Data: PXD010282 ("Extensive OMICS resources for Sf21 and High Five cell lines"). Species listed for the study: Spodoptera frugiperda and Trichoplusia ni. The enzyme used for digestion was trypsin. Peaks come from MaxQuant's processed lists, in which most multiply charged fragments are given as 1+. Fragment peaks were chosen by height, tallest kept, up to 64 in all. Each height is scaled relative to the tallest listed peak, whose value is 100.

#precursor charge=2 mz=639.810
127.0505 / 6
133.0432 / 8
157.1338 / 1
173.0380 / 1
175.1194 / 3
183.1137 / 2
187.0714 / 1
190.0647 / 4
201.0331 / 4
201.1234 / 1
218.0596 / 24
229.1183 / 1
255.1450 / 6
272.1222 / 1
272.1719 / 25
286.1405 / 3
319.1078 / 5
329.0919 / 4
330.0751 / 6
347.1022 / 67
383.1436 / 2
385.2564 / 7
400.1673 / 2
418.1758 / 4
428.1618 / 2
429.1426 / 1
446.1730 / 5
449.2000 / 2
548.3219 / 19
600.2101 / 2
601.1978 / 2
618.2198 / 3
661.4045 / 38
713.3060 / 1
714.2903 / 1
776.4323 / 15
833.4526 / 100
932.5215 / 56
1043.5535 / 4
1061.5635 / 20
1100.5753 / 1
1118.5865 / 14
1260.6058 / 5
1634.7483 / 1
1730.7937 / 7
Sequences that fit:
1. C[Carbamidomethyl]GEVGDIYIPR (confident)
Mods: carbamidomethylation on C1
Calculated monoisotopic mass: 1277.6074 Da
Explained intensity: 91%
Labelled peaks:
127.0505 / 6 <n/a>
133.0432 / 8 <a1>
157.1338 / 1 <n/a>
173.0380 / 1 <n/a>
175.1194 / 3 <y1>
183.1137 / 2 <n/a>
187.0714 / 1 <internal GE>
190.0647 / 4 <a2>
201.0331 / 4 <n/a>
201.1234 / 1 <internal EV-CO>
218.0596 / 24 <b2>
229.1183 / 1 <internal EV>
255.1450 / 6 <y2-NH3>
272.1222 / 1 <internal VGD>
272.1719 / 25 <y2>
286.1405 / 3 <internal GEV>
319.1078 / 5 <a3>
329.0919 / 4 <b3-H2O>
330.0751 / 6 <n/a>
347.1022 / 67 <b3>
383.1436 / 2 <n/a>
385.2564 / 7 <y3>
400.1673 / 2 <n/a>
418.1758 / 4 <a4>
428.1618 / 2 <b4-H2O>
429.1426 / 1 <n/a>
446.1730 / 5 <b4>
449.2000 / 2 <n/a>
548.3219 / 19 <y4>
600.2101 / 2 <b6-H2O>
601.1978 / 2 <n/a>
618.2198 / 3 <b6>
661.4045 / 38 <y5>
713.3060 / 1 <n/a>
714.2903 / 1 <n/a>
776.4323 / 15 <y6>
833.4526 / 100 <y7>
932.5215 / 56 <y8>
1043.5535 / 4 <y9-H2O>
1061.5635 / 20 <y9>
1100.5753 / 1 <y10-H2O>
1118.5865 / 14 <y10>
1260.6058 / 5 <n/a>
1634.7483 / 1 <n/a>
1730.7937 / 7 <n/a>